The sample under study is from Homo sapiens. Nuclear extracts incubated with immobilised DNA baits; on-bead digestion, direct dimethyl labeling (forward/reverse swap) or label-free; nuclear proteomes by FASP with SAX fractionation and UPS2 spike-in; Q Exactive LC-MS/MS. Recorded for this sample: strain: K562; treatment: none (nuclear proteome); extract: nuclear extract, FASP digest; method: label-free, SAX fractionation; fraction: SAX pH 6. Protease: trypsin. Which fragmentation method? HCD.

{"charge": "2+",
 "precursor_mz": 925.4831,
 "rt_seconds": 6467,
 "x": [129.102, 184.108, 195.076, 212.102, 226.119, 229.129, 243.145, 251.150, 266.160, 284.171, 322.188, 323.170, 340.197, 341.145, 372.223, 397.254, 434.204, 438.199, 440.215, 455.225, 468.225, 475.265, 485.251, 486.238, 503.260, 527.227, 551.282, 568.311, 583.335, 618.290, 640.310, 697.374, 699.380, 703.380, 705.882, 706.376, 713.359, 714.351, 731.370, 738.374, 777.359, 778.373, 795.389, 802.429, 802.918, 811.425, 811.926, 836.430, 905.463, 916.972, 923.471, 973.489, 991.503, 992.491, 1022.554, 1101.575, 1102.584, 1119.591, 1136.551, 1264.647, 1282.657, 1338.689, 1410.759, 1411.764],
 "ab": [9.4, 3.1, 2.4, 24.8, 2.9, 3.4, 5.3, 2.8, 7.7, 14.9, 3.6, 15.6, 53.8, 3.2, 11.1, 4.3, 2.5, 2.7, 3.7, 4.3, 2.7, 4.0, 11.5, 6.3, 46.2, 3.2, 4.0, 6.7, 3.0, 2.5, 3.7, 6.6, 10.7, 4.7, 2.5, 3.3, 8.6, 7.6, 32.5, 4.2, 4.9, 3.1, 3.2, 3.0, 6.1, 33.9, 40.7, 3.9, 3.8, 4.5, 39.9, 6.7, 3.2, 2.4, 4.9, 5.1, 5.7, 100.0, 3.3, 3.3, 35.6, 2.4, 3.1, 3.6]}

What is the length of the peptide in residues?
A total of 15 residues.

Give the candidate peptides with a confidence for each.
LDPNKYPVPENWLHK
Conf.: 0.99

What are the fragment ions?
y9 1119.591
internal-PNK 340.197
y8-NH3++ 503.260
y13++ isotope 811.926
y7 923.471
y10 1282.657
y13++ 811.425
b6 731.370
internal-PN 212.102
y2 284.171
internal-PNKYPV 699.380
y1-H2O 129.102
b6-H2O 713.359
y2-H2O 266.160
b6-NH3 714.351
b5 568.311
y5 697.374
y13-NH3++ 802.918
y9-NH3 1102.584
internal-NK 243.145
y9-H2O 1101.575
y8 1022.554
a6 703.380
precursor-NH3++ 916.972
y3 397.254
internal-DPNK 455.225
b5-NH3 551.282
y7-H2O 905.463
b4 440.215
internal-PENWL 640.310
y11 isotope 1411.764
b10-NH3 1136.551
y10-H2O 1264.647
internal-PEN 341.145
internal-PENW 527.227
y11 1410.759
internal-PN-CO 184.108
y4 583.335
y13-H2O++ 802.429
internal-LH 251.150
y11++ 705.882

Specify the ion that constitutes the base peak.
m/z 1119.591 corresponds to y9, i.e. the last 9 residues (PVPENWLHK), charge 1+.